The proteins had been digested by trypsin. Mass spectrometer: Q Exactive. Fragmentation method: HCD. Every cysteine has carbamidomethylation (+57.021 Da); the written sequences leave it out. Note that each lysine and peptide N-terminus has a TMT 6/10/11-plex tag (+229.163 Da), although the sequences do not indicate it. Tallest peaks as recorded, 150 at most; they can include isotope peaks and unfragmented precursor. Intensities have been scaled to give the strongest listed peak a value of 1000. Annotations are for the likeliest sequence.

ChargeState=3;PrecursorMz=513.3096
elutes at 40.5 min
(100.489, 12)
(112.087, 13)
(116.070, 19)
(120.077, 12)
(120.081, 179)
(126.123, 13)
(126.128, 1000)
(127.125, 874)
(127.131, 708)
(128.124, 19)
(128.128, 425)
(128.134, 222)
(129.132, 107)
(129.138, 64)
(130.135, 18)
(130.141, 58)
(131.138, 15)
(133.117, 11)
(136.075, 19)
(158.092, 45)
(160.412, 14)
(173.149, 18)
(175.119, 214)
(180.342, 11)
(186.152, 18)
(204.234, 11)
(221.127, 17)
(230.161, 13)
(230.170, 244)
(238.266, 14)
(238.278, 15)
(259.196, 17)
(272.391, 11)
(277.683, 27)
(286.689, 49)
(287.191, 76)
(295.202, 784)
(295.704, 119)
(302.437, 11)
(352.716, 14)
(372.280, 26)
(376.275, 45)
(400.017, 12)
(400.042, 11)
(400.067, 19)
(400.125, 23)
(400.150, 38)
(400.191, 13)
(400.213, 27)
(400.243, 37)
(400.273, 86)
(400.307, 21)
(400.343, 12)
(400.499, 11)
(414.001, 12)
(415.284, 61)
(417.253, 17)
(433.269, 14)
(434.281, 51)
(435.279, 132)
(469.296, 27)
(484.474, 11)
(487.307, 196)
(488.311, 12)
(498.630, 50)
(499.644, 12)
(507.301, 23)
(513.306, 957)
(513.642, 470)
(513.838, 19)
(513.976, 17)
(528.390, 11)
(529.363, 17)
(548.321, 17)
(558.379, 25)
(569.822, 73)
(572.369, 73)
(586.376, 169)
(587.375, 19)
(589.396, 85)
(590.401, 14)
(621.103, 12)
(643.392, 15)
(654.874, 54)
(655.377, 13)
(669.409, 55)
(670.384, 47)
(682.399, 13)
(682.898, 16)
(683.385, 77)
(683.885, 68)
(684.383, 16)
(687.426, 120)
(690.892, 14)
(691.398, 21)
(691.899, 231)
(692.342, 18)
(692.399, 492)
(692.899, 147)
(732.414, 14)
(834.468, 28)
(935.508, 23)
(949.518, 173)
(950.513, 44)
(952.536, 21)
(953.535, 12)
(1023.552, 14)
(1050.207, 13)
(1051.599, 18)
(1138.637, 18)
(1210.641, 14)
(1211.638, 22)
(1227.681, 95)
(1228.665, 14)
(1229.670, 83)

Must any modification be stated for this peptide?
Negative.

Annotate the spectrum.
R-NH3 immonium 112.087 | F immonium 120.081 | reporter 126.123 | reporter 126.128 | reporter 127.125 | reporter 127.131 | reporter 128.124 | reporter 128.128 | reporter 128.134 | reporter 129.132 | reporter 129.138 | reporter 130.135 | reporter 130.141 | reporter 131.138 | y1-NH3 158.092 | y1 175.119 | whole tag 230.170 | a1 259.196 | y3-NH3²⁺ 286.689 | b1 287.191 | y3²⁺ 295.202 | y3²⁺ M+1 295.704 | y4²⁺ 352.716 | a2 372.280 | b2 400.273 | int(GK) 415.284 | b3-H2O 469.296 | b3 487.307 | b3 M+1 488.311 | prec-H2O³⁺ 507.301 | prec³⁺ 513.306 | prec³⁺ M+1 513.642 | prec³⁺ M+2 513.976 | a4 558.379 | y8²⁺ 569.822 | y3-NH3 572.369 | b4 586.376 | b4 M+1 587.375 | y3 589.396 | y3 M+1 590.401 | b5-H2O 669.409 | b9²⁺ 682.399 | b9²⁺ M+1 682.898 | b5 687.426 | y5-NH3 834.468 | y6-NH3 935.508 | b7 949.518 | b7 M+1 950.513 | y6 952.536 | y6 M+1 953.535 | y7 1051.599 | y8 1138.637

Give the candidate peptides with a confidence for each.
GLSVTFDGKR
Probability correct: 99%

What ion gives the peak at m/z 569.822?
The annotation at m/z 569.822 is y8²⁺, which stands for the last 8 residues (SVTFDGKR), charge 2+.